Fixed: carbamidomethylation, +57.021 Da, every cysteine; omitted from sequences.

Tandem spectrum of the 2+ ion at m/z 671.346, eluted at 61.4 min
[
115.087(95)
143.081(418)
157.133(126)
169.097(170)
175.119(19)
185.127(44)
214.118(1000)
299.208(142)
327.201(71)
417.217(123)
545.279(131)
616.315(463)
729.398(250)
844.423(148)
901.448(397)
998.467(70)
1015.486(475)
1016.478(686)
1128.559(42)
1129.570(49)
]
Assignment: AAALNGDIAQNQR, 99%
Molecular formula: C54H92N20O20
Theoretical neutral mass: 1340.6797 Da
Share of listed intensity explained: 83%
Bonds covered: 10 of 12
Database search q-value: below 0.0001
Protein: ATP-dependent RNA helicase DeaD (deaD, Q88LR1)
Organism: Pseudomonas putida
Precursor neutral mass: 1340.677 Da
Ions assigned:
175.119 → y1
417.217 → y3
545.279 → y4
616.315 → y5
729.398 → y6
844.423 → y7
901.448 → y8
1015.486 → y9
1128.559 → y10
143.081 → b2
214.118 → b3
327.201 → b4
998.467 → y9-NH3
115.087 → a2
299.208 → a4
157.133 → int. AL-CO
185.127 → int. AL
1129.570 → y10 isotope

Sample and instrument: Sample origin: Pseudomonas putida KT2440. Experimental condition: strain: PaW85 (KT2440 isogenic); material: whole cells; genotype: rluA deletion; medium: M9 glucose + casamino acids; time: mid-log phase. Proteolysis: trypsin. Instrument | LTQ Orbitrap XL.